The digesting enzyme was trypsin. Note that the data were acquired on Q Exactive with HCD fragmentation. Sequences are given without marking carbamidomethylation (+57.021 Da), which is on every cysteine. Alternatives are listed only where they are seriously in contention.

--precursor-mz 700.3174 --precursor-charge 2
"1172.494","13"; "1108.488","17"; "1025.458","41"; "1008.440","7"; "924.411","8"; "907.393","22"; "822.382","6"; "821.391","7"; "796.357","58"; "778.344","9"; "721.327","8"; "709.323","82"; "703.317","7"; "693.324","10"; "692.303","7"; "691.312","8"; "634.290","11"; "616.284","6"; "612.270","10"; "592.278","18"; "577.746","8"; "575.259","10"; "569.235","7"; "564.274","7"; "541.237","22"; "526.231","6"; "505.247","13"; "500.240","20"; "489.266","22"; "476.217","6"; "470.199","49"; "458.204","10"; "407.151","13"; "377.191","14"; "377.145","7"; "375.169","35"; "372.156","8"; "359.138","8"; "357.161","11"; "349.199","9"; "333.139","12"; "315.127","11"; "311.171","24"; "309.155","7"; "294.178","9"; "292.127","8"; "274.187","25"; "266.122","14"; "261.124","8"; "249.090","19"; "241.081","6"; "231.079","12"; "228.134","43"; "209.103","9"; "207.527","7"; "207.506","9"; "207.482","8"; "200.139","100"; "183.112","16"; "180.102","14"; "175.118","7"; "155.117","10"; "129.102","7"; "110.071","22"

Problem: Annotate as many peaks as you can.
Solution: 333.139 -> y3 +QEG | 470.199 -> y4 +H | 541.237 -> y5 +A | 612.270 -> y6 +A | 709.323 -> y7 +P | 796.357 -> y8 +S | 924.411 -> y9 +Q | 1025.458 -> y10 +T | 1172.494 -> y11 +M(+15.99) | 228.134 -> b2 +NL | 375.169 -> b3 +M(+15.99) | 476.217 -> b4 +T | 691.312 -> b6 +QS | 315.127 -> y3-H2O | 692.303 -> y7-NH3 | 778.344 -> y8-H2O | 907.393 -> y9-NH3 | 1008.440 -> y10-NH3 | 577.746 -> y11-H2O^2+ | 634.290 -> y12-H2O^2+ | 311.171 -> b3-CH4SO | 357.161 -> b3-H2O | 458.204 -> b4-H2O | 200.139 -> a2 | 209.103 -> AH internal | 231.079 -> M(+15.99)T-H2O internal | 249.090 -> M(+15.99)T internal | 261.124 -> LM(+15.99) internal | 266.122 -> HQ internal | 359.138 -> M(+15.99)TQ-H2O internal | 377.145 -> M(+15.99)TQ internal | 377.191 -> PAAH internal | 505.247 -> PAAHQ internal | 110.071 -> H immonium

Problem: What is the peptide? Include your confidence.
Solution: NLM(+15.99)TQSPAAHQEG (confidence 99%)

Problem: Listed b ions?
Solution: b2, b3, b4 and b6.

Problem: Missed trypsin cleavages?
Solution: No, none.

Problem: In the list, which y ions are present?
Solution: y3, y4, y5, y6, y7, y8, y9, y10 and y11.

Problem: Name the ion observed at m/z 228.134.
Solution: mz=228.134; ion=b2; description=the first 2 residues (NL), charge 1+